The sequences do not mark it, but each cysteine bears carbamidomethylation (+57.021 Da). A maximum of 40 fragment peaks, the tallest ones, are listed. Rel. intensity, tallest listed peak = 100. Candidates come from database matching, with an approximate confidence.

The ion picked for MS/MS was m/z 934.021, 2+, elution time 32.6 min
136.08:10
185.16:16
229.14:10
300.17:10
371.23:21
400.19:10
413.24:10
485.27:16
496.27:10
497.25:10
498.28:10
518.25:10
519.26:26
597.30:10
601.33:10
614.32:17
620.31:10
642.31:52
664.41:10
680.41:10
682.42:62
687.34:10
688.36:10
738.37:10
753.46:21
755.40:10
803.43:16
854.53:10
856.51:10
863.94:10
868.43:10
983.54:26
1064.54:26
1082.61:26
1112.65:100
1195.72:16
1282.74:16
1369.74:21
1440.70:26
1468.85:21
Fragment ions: 371.23 is y_3-H2O | 664.41 is y_6-H2O | 682.42 is y_6 | 753.46 is y_7 | 983.54 is y_9 | 1082.61 is y_10 | 1282.74 is y_12 | 1369.74 is y_13 | 1468.85 is y_14
Best hit: LGDIVSSLVETAPPVELK 90%
Chemical formula: C84H143N19O28
Share of listed intensity explained: 30%
Bond coverage: 7 of 17
Precursor neutral mass: 1866.027 Da

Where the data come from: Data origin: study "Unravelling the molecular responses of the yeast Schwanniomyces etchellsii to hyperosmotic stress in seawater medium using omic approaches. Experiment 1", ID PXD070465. Conditions of this sample: organism: Schwanniomyces etchellsii; strain: CECT 11406; material: yeast cells. Enzymatic digestion was performed using trypsin. The instrument in this experiment was TripleTOF 6600+.